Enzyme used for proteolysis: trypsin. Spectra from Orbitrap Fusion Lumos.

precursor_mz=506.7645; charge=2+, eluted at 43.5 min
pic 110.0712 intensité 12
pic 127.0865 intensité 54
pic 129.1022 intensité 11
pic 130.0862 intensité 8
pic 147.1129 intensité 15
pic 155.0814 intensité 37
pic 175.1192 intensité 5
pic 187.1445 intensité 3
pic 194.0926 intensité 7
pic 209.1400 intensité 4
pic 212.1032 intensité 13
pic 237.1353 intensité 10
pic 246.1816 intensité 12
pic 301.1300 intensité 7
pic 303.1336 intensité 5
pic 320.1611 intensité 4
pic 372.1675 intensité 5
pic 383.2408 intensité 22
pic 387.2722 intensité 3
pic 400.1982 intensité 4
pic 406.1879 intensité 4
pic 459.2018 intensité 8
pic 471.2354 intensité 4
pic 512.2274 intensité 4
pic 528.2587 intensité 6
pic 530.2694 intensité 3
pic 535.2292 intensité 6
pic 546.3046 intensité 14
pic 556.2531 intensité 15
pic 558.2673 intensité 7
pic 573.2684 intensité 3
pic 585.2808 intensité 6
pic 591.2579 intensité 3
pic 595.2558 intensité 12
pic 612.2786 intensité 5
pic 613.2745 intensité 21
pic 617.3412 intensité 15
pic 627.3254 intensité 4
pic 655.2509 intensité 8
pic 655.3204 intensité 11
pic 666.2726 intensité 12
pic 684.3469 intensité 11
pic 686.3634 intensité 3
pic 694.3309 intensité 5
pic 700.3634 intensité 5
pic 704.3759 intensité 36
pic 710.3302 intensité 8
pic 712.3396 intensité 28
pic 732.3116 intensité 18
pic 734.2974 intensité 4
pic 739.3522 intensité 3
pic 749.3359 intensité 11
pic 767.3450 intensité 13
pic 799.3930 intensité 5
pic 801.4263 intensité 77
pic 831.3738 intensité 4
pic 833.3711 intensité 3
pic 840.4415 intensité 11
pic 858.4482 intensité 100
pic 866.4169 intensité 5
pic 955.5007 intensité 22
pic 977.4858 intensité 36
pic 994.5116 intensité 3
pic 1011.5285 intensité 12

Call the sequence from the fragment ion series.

The precursor is at m/z 506.7645, its charge is 2+, and its neutral mass is 1011.514 Da.

y ions in order from the C-terminus, measured from water plus a proton (19.018):
y1 147.1129: +128.0951 = K
y2 246.1816: +99.0687 = V
y3 383.2408: +137.0592 = H
y4 546.3046: +163.0638 = Y
y5 617.3412: +71.0366 = A
y6 704.3759: +87.0347 = S
y7 801.4263: +97.0504 = P
y8 858.4482: +57.0219 = G
y9 955.5007: +97.0525 = P
From the last y ion up to MH+: 57.02 = G

Series: b; read from: N-terminus; start: a proton (1.007):
b2 155.0814: +154.0741 = tentatively G + P, order unknown
b3 212.1032: +57.0218 = G
b ion 767.3450: +555.2418 = an open gap
b ion 866.4169: +99.0719 = V
MH+ - H2O - last b ion: 128.09 = K

For the matched peptide, GPGPSAYHVK, the calculated mass is 1011.514 Da.

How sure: 99%
Marked peaks:
immonium H	110.0712
a(2)	127.0865
y(1)-H2O	129.1022
y(1)-NH3	130.0862
y(1)	147.1129
b(2)	155.0814
b(3)-H2O	194.0926
HV-CO internal	209.1400
b(3)	212.1032
HV internal	237.1353
y(2)	246.1816
YH internal	301.1300
AYH internal	372.1675
y(3)	383.2408
YHV internal	400.1982
SAYH internal	459.2018
AYHV internal	471.2354
y(4)	546.3046
PSAYH internal	556.2531
PGPSAY internal	573.2684
b(7)-H2O	612.2786
y(5)	617.3412
PSAYHV internal	655.3204
y(6)-H2O	686.3634
y(6)	704.3759
a(8)	739.3522
b(8)-H2O	749.3359
b(8)	767.3450
y(7)	801.4263
y(8)-H2O	840.4415
y(8)	858.4482
b(9)	866.4169
y(9)	955.5007